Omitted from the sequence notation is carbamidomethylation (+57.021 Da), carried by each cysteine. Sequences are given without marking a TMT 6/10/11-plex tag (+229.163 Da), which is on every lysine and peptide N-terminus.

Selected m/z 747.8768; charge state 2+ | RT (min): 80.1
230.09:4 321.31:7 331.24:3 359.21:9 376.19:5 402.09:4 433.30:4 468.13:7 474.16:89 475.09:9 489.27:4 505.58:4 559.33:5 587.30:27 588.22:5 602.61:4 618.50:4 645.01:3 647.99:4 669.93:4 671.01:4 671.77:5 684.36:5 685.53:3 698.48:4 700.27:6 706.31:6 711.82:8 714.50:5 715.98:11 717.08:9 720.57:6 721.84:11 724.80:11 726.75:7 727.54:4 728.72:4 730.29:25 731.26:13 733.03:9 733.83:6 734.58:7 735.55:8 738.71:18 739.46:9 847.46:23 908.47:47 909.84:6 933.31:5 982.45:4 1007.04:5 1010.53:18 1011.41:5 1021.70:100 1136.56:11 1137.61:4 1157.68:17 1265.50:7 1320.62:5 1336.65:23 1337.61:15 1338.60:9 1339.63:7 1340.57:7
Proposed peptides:
1) EDIPYYFYR, 99%
PTMs: only the fixed ones
Bond coverage: 8 of 8
Organism: Homo sapiens
Neutral mass: 1493.739 Da
Residues whose order the peaks leave open: none
Annotated peaks:
230.09 4 ?
321.31 7 ?
331.24 3 a1
359.21 9 b1
376.19 5 ?
402.09 4 ?
433.30 4 ?
468.13 7 ?
474.16 89 b2
475.09 9 b2 iso1
489.27 4 ?
505.58 4 ?
559.33 5 a3
587.30 27 b3
588.22 5 b3 iso1
602.61 4 ?
618.50 4 ?
645.01 3 ?
647.99 4 ?
669.93 4 ?
671.01 4 ?
671.77 5 ?
684.36 5 b4
685.53 3 ?
698.48 4 ?
700.27 6 ?
706.31 6 ?
711.82 8 ?
714.50 5 ?
715.98 11 ?
717.08 9 ?
720.57 6 ?
721.84 11 ?
724.80 11 ?
726.75 7 ?
727.54 4 ?
728.72 4 ?
730.29 25 ?
731.26 13 ?
733.03 9 ?
733.83 6 ?
734.58 7 ?
735.55 8 ?
738.71 18 precursor-H2O++
739.46 9 ?
847.46 23 b5
908.47 47 y6
909.84 6 ?
933.31 5 ?
982.45 4 ?
1007.04 5 ?
1010.53 18 b6
1011.41 5 b6 iso1
1021.70 100 y7
1136.56 11 y8
1137.61 4 y8 iso1
1157.68 17 b7
1265.50 7 ?
1320.62 5 b8
1336.65 23 ?
1337.61 15 ?
1338.60 9 ?
1339.63 7 ?
1340.57 7 ?

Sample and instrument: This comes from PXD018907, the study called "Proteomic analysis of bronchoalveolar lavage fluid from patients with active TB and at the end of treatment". Sample species: Homo sapiens. The sample: material: bronchoalveolar lavage fluid supernatant; mixed groups: active TB pretreatment and end of treatment in one TMT set; extract: albumin and IgG depleted, C18 StageTip fractionated peptides; fraction: fraction 4. enzyme=trypsin. For these measurements the instrument was Orbitrap Fusion Lumos and fragmentation was done by CID. Fragment masses are of low resolution, good to about 0.5 m/z.